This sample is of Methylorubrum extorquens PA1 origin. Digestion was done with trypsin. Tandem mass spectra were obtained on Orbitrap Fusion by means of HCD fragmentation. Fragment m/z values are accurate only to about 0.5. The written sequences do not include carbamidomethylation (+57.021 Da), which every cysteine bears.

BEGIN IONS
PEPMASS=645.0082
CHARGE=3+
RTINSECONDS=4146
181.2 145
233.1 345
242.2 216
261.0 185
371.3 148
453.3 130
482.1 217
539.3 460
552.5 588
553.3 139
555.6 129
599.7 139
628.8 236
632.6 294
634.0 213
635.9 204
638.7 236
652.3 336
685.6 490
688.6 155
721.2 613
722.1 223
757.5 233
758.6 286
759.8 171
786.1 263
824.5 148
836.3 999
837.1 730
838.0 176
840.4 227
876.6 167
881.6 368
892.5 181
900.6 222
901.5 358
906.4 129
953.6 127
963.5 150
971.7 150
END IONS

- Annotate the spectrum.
  y5 539.3
y6 +L 652.3
y8 +TA 824.5
y9 +G 881.6
b2 +LQ 242.2
b3 +E 371.3
b8 840.4
b9 +L 953.6
b11++ +VG 555.6
y10-NH3 963.5
y18-H2O++ 901.5
y4 or y10-H2O++ 482.1

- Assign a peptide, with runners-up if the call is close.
  LQEAETPALVGTALGSGYR
Confidence: 99%

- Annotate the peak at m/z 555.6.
  At m/z 555.6 the ion is b11++, which denotes the first 11 residues (LQEAETPALVG), charge 2+.

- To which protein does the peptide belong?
  Oxidoreductase (BK022_00745, A0A1S1P982), residues 28 to 46 (other genes whose proteins hold it: 1).